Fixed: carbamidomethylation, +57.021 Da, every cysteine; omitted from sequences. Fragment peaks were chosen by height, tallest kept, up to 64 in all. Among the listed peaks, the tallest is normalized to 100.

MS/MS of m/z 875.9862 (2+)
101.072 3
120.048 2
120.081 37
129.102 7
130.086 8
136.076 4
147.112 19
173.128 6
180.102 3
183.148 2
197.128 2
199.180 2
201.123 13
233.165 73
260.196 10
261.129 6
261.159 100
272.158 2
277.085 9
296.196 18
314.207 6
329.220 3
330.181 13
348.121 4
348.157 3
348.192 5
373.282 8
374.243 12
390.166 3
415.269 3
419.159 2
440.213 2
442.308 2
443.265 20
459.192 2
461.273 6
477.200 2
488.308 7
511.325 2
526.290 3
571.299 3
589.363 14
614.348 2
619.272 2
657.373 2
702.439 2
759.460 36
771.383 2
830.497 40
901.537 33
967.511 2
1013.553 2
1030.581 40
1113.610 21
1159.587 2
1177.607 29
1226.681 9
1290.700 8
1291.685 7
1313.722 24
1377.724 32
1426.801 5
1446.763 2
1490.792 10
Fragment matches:
147.11  y(1)
260.20  y(2)
373.28  y(3)
488.31  y(4)
589.36  y(5)
702.44  y(6)
759.46  y(7)
830.50  y(8)
901.54  y(9)
1030.58  y(10)
1177.61  y(11)
1290.70  y(12)
1377.72  y(13)
1490.79  y(14)
261.16  b(2)
374.24  b(3)
461.27  b(4)
129.10  y(1)-H2O
130.09  y(1)-NH3
1013.55  y(10)-NH3
1113.61  y(11)-CH4SO
1159.59  y(11)-H2O
1313.72  y(13)-CH4SO
443.27  b(4)-H2O
233.17  a(2)
173.13  LS-CO internal
201.12  LS internal
261.13  LM(+15.99) internal
272.16  GLT internal
277.09  M(+15.99)E internal
296.20  LSL-H2O internal
314.21  LSL internal
330.18  FLS-H2O internal
348.12  M(+15.99)EA internal
348.16  SLM(+15.99) internal
348.19  FLS internal
390.17  LM(+15.99)E internal
419.16  M(+15.99)EAA internal
477.20  SLM(+15.99)E internal
120.08  F immonium
Peptide matches: {"IFLSLM(+15.99)EAAGLTDLLK": "99%"}
Modified residues: oxidation on M6
Formula: C80H135N17O24S
Calculated mass: 1749.9587 Da
Error: -0.5 ppm
Share of listed intensity explained: 91%
Taxon: Danio rerio
Observed mass: 1749.958 Da
Order not shown by the fragments: I1-F2

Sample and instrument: The sample was sourced from Danio rerio. Experimental condition: material: larval heads. The proteins had been digested by trypsin. Tandem mass spectra were obtained on Q Exactive. Multiply charged fragments may be listed at their singly charged m/z, since the data were charge-deconvoluted.